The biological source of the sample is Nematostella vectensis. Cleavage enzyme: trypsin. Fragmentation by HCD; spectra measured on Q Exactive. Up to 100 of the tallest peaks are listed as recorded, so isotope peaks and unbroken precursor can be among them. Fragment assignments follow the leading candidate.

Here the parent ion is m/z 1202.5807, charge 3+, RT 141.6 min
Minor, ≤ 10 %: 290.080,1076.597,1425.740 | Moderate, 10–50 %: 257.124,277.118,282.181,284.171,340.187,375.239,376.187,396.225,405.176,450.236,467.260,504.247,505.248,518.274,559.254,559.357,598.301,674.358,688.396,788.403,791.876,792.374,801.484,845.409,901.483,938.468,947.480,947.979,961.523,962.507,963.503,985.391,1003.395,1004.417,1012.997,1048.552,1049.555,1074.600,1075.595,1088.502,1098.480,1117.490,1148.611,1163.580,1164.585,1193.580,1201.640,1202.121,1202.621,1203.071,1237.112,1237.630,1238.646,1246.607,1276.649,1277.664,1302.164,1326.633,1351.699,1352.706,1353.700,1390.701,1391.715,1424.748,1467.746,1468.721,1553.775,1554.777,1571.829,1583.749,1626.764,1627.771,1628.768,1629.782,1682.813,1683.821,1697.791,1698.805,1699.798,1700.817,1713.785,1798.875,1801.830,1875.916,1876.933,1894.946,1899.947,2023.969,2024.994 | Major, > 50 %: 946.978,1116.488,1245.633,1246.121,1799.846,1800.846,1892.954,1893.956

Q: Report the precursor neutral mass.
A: 3604.720 Da; that is (m/z − 1.00728) times 3.

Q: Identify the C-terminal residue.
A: Lysine [K].

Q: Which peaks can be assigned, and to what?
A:
284.171 y2
518.274 y4
674.358 y6
788.403 y7
901.483 y8
1048.552 y9
1163.580 y10
1276.649 y11
1390.701 y12
1553.775 y13
1682.813 y14
1892.954 y16
946.978 y16++
2023.969 y17
1245.633 y22++
1302.164 y23++
559.254 b5
1003.395 b9
1116.488 b10
1326.633 b12
1713.785 b16
1875.916 y16-NH3
938.468 y16-NH3++
1237.112 y22-NH3++
985.391 b9-H2O
1098.480 b10-H2O
257.124 internal ANA
282.181 internal PIA
290.080 internal C[Carbamidomethyl]E
340.187 internal EIP
376.187 internal LDF
396.225 internal PIAN
467.260 internal PIANA
598.301 internal PIANAM
947.480 y16++ isotope
947.979 y16++ 2nd isotope
1049.555 y9 isotope
1117.490 b10 isotope
1164.585 y10 isotope
1391.715 y12 isotope
1554.777 y13 isotope
1683.821 y14 isotope
1876.933 y16-NH3 isotope
1893.956 y16 isotope
1894.946 y16 2nd isotope

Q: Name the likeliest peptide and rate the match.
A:
* LGVC[Carbamidomethyl]EGEEEIPIANAMPLEYNLDFLNGVSFHK | 0.99

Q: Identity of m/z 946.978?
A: Peak m/z 946.978 -> y16++: the last 16 residues (PLEYNLDFLNGVSFHK), charge 2+.

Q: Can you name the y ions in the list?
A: y2, y4, y6, y7, y8, y9, y10, y11, y12, y13, y14, y16, y17, y22 and y23.